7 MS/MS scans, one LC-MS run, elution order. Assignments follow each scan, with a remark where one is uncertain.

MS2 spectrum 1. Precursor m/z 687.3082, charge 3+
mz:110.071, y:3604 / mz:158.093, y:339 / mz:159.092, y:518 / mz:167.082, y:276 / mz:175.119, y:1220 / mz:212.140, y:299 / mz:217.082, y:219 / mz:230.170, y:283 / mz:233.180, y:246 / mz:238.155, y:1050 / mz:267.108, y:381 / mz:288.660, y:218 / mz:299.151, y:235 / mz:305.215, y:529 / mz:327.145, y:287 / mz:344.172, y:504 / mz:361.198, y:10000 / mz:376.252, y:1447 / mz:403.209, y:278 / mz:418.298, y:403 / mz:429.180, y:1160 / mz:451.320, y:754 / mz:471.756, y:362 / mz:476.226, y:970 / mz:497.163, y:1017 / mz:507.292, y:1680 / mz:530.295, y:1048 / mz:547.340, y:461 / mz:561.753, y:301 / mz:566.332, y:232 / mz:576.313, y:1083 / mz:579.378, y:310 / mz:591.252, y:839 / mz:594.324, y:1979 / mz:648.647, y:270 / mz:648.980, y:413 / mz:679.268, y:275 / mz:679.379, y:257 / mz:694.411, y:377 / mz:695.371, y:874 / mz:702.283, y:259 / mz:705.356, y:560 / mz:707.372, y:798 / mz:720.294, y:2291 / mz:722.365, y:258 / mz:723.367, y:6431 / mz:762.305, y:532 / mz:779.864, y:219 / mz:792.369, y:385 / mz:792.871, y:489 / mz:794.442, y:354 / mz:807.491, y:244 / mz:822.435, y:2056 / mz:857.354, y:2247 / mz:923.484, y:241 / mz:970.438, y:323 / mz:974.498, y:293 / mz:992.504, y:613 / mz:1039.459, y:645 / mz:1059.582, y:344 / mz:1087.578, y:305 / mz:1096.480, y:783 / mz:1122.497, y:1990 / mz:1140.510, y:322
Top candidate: [TMTpro]-AMSEVTS[Phospho]LHEDDWR 99%
Molecular formula: C78[13C]7H132N21[15N]2O32PS | From protein: Lipolysis-stimulated lipoprotein receptor (LSR, Q86X29) | Observed mass: 2058.903 Da
Ions assigned: 110.071 -> immonium H, 158.093 -> y1-NH3, 159.092 -> immonium W, 175.119 -> y1, 217.082 -> SE internal, 267.108 -> HE internal, 305.215 -> tag ion, 344.172 -> y2-NH3, 361.198 -> y2, 376.252 -> b1, 429.180 -> y6++, 476.226 -> y3, 497.163 -> EVTS[Phospho] internal, 507.292 -> b2, 566.332 -> a3, 576.313 -> b3-H2O, 591.252 -> y4, 594.324 -> b3, 695.371 -> a4, 702.283 -> y5-H2O, 705.356 -> b4-H2O, 720.294 -> y5, 723.367 -> b4, 794.442 -> a5, 822.435 -> b5, 857.354 -> y6, 923.484 -> b6, 970.438 -> y7, 992.504 -> b7-H3PO4, 1039.459 -> y8-H3PO4, 1140.510 -> y9-H3PO4

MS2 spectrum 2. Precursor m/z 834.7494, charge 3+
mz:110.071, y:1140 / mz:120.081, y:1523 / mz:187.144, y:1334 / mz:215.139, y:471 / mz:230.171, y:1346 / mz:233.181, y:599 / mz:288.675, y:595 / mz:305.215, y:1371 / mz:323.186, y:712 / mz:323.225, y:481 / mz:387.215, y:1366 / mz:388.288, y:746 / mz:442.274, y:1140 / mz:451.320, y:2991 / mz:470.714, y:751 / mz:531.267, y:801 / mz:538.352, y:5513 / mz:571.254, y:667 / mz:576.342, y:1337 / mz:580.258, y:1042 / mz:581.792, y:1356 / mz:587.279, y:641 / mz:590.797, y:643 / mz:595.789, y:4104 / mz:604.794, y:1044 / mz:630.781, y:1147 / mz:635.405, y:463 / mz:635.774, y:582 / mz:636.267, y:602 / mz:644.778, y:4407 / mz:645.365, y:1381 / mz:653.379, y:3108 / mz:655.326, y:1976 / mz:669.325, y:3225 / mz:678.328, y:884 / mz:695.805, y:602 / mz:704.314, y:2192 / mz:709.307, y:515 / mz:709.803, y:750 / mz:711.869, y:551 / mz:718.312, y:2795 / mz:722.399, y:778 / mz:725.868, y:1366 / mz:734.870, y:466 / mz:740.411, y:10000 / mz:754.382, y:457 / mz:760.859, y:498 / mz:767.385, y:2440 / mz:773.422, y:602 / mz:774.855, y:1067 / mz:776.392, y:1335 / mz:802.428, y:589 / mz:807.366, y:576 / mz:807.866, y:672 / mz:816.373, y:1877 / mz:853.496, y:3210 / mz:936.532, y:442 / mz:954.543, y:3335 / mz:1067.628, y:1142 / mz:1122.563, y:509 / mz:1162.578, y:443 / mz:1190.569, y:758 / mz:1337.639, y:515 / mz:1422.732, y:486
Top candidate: [TMTpro]-RDS[Phospho]QSSNEFLTISDSK[TMTpro] 99%
Molecular formula: C90[13C]14H171N24[15N]4O40P | From protein: BMP-2-inducible protein kinase (BMP2K, Q9NSY1) | Observed mass: 2501.226 Da
Ions assigned: 120.081 -> immonium F, 187.144 -> LT-CO internal, 215.139 -> LT internal, 288.675 -> b2++, 305.215 -> tag ion, 323.186 -> b3-H3PO4++, 387.215 -> b4-H3PO4++, 451.320 -> y1, 470.714 -> b5-H2O++, 531.267 -> b7-H3PO4++, 538.352 -> y2, 571.254 -> b7-H2O++, 576.342 -> b2, 580.258 -> b7++, 595.789 -> b8-H3PO4++, 635.774 -> b8-H2O++, 636.267 -> b8-NH3++, 644.778 -> b8++, 645.365 -> b3-H3PO4, 653.379 -> y3, 669.325 -> b9-H3PO4++, 709.307 -> b9-H2O++, 709.803 -> b9-NH3++, 718.312 -> b9++, 722.399 -> y4-H2O, 725.868 -> b10-H3PO4++, 740.411 -> y4, 773.422 -> b4-H3PO4, 774.855 -> b10++, 776.392 -> b11-H3PO4++, 816.373 -> b11-H2O++, 853.496 -> y5, 936.532 -> y6-H2O, 954.543 -> y6, 1067.628 -> y7, 1190.569 -> b8-H3PO4, 1337.639 -> b9-H3PO4

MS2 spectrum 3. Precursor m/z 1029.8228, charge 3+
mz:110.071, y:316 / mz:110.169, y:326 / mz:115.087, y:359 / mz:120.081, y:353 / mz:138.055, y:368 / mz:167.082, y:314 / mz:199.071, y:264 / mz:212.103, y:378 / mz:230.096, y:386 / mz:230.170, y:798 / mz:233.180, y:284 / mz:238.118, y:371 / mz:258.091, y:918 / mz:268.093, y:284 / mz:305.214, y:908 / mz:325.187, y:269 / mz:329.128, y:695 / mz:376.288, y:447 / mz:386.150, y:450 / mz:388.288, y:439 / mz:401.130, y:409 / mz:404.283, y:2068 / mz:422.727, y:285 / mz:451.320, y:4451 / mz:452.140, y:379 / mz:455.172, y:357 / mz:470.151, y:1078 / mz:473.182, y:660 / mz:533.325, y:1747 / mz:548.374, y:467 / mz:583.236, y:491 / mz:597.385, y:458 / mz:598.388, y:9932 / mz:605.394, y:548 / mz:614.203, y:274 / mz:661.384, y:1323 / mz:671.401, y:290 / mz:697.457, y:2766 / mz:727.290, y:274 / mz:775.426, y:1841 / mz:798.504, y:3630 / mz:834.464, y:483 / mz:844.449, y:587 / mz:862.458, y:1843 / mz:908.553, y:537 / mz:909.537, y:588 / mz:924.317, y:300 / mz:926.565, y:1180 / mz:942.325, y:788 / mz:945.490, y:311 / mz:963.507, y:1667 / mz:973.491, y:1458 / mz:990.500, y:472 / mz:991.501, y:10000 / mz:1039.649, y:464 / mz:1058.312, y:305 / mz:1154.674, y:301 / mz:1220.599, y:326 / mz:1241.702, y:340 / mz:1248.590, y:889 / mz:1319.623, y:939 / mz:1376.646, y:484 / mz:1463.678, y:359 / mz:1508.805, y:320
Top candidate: [TMTpro]-VEQNSEPC[Carbamidomethyl]AGSS[Phospho]SESDLQTVFK[TMTpro] 45%; or [TMTpro]-VEQNSEPC[Carbamidomethyl]AGSSS[Phospho]ESDLQTVFK[TMTpro] 40%; or [TMTpro]-VEQNSEPC[Carbamidomethyl]AGS[Phospho]SSESDLQTVFK[TMTpro] 5%
The fragments leave the site open.
From protein: Putative E3 ubiquitin-protein ligase UBR7 (UBR7, Q8N806) | Observed mass: 3086.447 Da
Ions assigned (first sequence): 120.081 -> immonium F, 230.096 -> PC[Carbamidomethyl]-CO internal, 258.091 -> PC[Carbamidomethyl] internal, 305.214 -> tag ion, 329.128 -> PC[Carbamidomethyl]A internal, 376.288 -> a1, 386.150 -> PC[Carbamidomethyl]AG internal, 404.283 -> b1, 451.320 -> y1, 473.182 -> PC[Carbamidomethyl]AGS internal, 533.325 -> b2, 598.388 -> y2, 661.384 -> b3, 697.457 -> y3, 775.426 -> b4, 798.504 -> y4, 834.464 -> a5, 844.449 -> b5-H2O, 862.458 -> b5, 908.553 -> y5-H2O, 909.537 -> y5-NH3, 926.565 -> y5, 963.507 -> a6, 973.491 -> b6-H2O, 991.501 -> b6, 1039.649 -> y6, 1154.674 -> y7, 1241.702 -> y8, 1248.590 -> b8, 1319.623 -> b9, 1376.646 -> b10, 1463.678 -> b11

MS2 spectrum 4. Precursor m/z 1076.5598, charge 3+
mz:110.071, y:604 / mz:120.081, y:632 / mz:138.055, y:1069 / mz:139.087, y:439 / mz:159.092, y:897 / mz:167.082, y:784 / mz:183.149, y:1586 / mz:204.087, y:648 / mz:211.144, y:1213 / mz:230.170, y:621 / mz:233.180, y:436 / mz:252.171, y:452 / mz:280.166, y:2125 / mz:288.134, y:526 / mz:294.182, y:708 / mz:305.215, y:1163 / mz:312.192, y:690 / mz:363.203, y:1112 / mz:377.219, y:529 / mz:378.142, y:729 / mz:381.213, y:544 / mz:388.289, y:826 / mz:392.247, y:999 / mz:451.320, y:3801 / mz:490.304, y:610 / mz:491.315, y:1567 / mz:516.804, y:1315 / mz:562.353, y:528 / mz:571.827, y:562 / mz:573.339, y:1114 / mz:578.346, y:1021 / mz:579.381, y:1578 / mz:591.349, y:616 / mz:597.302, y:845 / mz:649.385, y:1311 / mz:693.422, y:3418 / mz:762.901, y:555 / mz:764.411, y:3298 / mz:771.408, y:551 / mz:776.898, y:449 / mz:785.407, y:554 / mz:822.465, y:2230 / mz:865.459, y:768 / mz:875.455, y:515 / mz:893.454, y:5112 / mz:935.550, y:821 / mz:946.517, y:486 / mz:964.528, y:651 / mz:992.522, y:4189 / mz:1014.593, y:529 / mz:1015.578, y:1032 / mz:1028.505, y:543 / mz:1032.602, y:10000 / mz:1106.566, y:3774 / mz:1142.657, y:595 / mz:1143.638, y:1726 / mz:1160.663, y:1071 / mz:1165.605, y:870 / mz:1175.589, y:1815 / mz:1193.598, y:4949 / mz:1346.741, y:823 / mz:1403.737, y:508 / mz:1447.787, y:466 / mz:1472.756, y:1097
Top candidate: [TMTpro]-SVSADEVNSPLS[Phospho]PLTWQPLENQK[TMTpro] 99%
Molecular formula: C127[13C]14H226N31[15N]4O48P | From protein: Leucine-rich repeat and calponin homology domain-containing protein 2 (LRCH2, Q5VUJ6) | Observed mass: 3226.658 Da
Ions assigned: 159.092 -> immonium W, 183.149 -> PL-CO internal, 211.144 -> PL internal, 288.134 -> TW internal, 294.182 -> PLT-H2O internal, 305.215 -> tag ion, 312.192 -> PLT internal, 378.142 -> PLS[Phospho] internal, 392.247 -> b1, 451.320 -> y1, 491.315 -> b2, 516.804 -> y6++, 562.353 -> y2-NH3, 571.827 -> y7-H2O++, 578.346 -> b3, 579.381 -> y2, 649.385 -> b4, 693.422 -> y3, 764.411 -> b5, 822.465 -> y4, 865.459 -> a6, 893.454 -> b6, 935.550 -> y5, 964.528 -> a7, 992.522 -> b7, 1014.593 -> y6-H2O, 1015.578 -> y6-NH3, 1032.602 -> y6, 1106.566 -> b8, 1142.657 -> y7-H2O, 1143.638 -> y7-NH3, 1160.663 -> y7, 1165.605 -> a9, 1175.589 -> b9-H2O, 1193.598 -> b9, 1346.741 -> y8, 1403.737 -> b11, 1447.787 -> y9, 1472.756 -> b12-H3PO4

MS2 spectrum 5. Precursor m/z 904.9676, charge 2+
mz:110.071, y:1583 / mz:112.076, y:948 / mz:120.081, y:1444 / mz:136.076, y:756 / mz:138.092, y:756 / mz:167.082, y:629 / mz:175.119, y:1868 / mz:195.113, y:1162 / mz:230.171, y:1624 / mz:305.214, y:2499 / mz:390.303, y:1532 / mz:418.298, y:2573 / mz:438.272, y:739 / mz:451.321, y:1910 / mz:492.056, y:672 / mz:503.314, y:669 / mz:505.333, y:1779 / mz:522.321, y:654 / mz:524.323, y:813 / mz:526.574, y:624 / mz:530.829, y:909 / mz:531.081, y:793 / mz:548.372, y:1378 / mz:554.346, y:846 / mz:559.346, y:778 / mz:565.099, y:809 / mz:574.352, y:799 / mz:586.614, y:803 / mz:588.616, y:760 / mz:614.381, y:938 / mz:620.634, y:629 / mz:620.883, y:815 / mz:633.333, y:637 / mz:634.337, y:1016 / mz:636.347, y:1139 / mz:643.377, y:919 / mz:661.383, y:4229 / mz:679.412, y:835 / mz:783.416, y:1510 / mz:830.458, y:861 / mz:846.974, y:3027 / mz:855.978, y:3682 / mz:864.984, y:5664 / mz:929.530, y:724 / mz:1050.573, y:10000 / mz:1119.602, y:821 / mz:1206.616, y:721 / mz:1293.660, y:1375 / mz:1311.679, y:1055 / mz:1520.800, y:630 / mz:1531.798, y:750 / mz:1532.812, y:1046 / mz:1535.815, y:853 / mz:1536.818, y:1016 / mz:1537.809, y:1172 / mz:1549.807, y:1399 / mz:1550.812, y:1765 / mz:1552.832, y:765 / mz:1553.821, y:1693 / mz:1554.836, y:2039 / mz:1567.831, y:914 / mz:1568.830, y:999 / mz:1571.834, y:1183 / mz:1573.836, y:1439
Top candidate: [TMTpro]-LSSS[Phospho]PGLFGAFSVR 95%
Molecular formula: C73[13C]7H127N18[15N]2O25P | From protein: Regulation of nuclear pre-mRNA domain-containing protein 2 (RPRD2, Q5VT52) | Observed mass: 1807.921 Da
Ions assigned: 120.081 -> immonium F, 175.119 -> y1, 305.214 -> tag ion, 390.303 -> a1, 418.298 -> b1, 505.333 -> b2, 574.352 -> b3-H2O, 636.347 -> y6, 661.383 -> b4-H3PO4, 783.416 -> y7, 855.978 -> p-H3PO4++, 1050.573 -> y10, 1119.602 -> y11-H3PO4, 1206.616 -> y12-H3PO4, 1293.660 -> y13-H3PO4

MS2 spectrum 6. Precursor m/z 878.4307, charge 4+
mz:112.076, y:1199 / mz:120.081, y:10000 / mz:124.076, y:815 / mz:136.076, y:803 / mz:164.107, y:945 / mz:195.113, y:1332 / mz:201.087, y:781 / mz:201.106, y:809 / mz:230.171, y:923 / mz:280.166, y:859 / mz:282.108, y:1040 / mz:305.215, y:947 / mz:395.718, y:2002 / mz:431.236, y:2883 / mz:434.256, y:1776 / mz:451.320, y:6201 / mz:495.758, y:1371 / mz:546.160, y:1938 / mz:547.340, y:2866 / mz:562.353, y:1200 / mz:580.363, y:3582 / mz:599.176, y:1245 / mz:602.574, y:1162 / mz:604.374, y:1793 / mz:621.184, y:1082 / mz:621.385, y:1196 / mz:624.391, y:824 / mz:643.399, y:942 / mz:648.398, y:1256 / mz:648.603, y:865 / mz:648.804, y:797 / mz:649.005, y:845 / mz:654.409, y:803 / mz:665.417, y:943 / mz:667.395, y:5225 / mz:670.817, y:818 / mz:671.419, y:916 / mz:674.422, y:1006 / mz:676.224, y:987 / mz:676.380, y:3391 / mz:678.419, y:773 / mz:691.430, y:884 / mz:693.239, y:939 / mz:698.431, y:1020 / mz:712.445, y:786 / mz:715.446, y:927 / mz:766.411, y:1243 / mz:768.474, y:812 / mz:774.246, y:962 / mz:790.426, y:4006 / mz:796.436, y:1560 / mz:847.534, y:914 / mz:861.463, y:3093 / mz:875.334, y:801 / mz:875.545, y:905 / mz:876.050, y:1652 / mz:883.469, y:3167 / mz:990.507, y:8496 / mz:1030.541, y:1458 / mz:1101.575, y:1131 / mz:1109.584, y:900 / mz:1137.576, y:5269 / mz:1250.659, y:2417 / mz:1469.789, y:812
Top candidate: [TMTpro]-ELENAEFIPMPDS[Phospho]PSPLSAAFSESEK[TMTpro] 55%; or [TMTpro]-ELENAEFIPMPDSPS[Phospho]PLSAAFSESEK[TMTpro] 40%
The fragments leave the site open.
From protein: Serine/threonine-protein kinase Nek9 (NEK9, Q8TD19) | Observed mass: 3509.694 Da
Ions assigned (first sequence): 120.081 -> immonium F, 201.087 -> AE internal, 305.215 -> tag ion, 434.256 -> b1, 451.320 -> y1, 547.340 -> b2, 562.353 -> y2-H2O, 580.363 -> y2, 667.395 -> y3, 676.380 -> b3, 790.426 -> b4, 796.436 -> y4, 861.463 -> b5, 883.469 -> y5, 990.507 -> b6, 1030.541 -> y6, 1101.575 -> y7, 1109.584 -> a7, 1137.576 -> b7, 1250.659 -> b8, 1469.789 -> y11

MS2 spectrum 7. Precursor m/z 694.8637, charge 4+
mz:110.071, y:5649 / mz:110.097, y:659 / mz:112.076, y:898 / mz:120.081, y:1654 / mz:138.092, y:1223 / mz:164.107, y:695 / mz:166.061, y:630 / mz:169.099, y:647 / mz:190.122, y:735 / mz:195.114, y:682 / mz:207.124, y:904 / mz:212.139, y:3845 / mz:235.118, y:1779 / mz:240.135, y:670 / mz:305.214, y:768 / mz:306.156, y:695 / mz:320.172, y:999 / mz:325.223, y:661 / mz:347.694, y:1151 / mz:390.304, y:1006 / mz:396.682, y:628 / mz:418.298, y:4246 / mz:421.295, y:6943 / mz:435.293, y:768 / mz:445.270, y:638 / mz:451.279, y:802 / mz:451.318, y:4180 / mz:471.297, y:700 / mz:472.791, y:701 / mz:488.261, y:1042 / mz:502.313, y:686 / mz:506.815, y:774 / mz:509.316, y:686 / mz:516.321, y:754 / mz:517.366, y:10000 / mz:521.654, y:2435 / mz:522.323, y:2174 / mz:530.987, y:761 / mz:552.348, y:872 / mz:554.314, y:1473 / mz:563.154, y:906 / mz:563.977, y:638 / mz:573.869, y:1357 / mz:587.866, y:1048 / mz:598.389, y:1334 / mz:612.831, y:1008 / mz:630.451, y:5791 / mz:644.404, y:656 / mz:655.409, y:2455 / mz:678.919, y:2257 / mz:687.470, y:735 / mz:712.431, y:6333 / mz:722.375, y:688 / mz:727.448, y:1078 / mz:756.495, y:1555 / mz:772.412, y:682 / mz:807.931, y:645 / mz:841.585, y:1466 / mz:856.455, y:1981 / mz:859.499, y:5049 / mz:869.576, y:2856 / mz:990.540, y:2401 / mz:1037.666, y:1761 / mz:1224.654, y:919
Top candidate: [TMTpro]-LVIGS[Phospho]LPAHLS[Phospho]PHMFGGFK[TMTpro] 99%
Molecular formula: C111[13C]14H198N26[15N]4O34P2S | From protein: E3 ubiquitin-protein ligase ZNRF2 (ZNRF2, Q8NHG8) | Observed mass: 2775.426 Da
Ions assigned: 110.071 -> immonium H, 120.081 -> immonium F, 207.124 -> PH-CO internal, 235.118 -> PH internal, 305.214 -> tag ion, 306.156 -> PAH internal, 390.304 -> a1, 418.298 -> b1, 451.318 -> y1, 517.366 -> b2, 587.866 -> b9-H3PO4++, 598.389 -> y2, 612.831 -> y8++, 630.451 -> b3, 644.404 -> b10-H3PO4++, 655.409 -> y3, 687.470 -> b4, 712.431 -> y4, 756.495 -> b5-H3PO4, 772.412 -> y11-H3PO4++, 807.931 -> y12-H3PO4++, 856.455 -> y13-H3PO4++, 859.499 -> y5, 869.576 -> b6-H3PO4, 990.540 -> y6, 1037.666 -> b8-H3PO4, 1224.654 -> y8

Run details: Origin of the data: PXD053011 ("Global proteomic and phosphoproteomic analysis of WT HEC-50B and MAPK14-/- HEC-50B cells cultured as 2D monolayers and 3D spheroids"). Species: Homo sapiens. Experimental condition: strain: HEC-50B; material: cells; time: 12 days culture; extract: phosphopeptides (Fe-NTA enrichment); mixed conditions: wild type and MAPK14 knockout, 2D monolayer and 3D spheroid; fraction: 4. The proteins were cleaved with trypsin. The instrument was Orbitrap Exploris 480, and the fragmentation method was HCD.